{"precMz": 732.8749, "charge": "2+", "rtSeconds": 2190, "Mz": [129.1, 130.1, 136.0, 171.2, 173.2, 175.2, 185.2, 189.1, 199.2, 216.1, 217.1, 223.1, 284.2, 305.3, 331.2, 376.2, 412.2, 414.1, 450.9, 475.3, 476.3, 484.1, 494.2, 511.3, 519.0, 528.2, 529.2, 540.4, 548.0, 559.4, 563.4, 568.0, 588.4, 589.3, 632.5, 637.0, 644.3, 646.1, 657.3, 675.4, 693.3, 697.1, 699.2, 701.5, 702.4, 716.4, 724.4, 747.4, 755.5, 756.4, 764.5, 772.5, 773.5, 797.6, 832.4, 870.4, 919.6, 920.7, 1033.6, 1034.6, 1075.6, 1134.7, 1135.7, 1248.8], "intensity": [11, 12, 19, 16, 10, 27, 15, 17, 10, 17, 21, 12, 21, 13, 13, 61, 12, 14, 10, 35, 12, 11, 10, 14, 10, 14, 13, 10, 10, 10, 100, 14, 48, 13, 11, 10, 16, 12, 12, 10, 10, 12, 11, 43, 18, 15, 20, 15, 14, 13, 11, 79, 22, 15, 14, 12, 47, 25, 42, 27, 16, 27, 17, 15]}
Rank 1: SENTNFALLVSNR
Certainty: 99%
Other candidates: nothing close
Chemical formula: C62H101N19O22
Calculated monoisotopic mass: 1463.7369 Da
Explained intensity: 55%
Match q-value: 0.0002
Protein: FAD dependent oxidoreductase (Ccel_1403, B8I1F9)
Protein's organism: Ruminiclostridium cellulolyticum
Neutral mass: 1463.735 Da
Stretches of unproven order: S1-E2, S11-N12
Annotated peaks: 175.2: y1; 189.1: a2; 199.2: b2-H2O; 217.1: b2; 331.2: b3; 376.2: y3; 414.1: b4-H2O; 475.3: y4; 476.3: y4 M+1; 528.2: b5-H2O; 568.0: y10++; 588.4: y5; 589.3: y5 M+1; 693.3: b6; 701.5: y6; 702.4: y6 M+1; 747.4: b7-NH3; 755.5: y7-NH3; 772.5: y7; 773.5: y7 M+1; 919.6: y8; 920.7: y8 M+1; 1033.6: y9; 1034.6: y9 M+1; 1134.7: y10; 1135.7: y10 M+1; 1248.8: y11

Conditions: Protease for the digest: trypsin. The measurements used LTQ Orbitrap Elite as the mass spectrometer and HCD for fragmentation. MS2 resolution: low (0.5 m/z tolerance).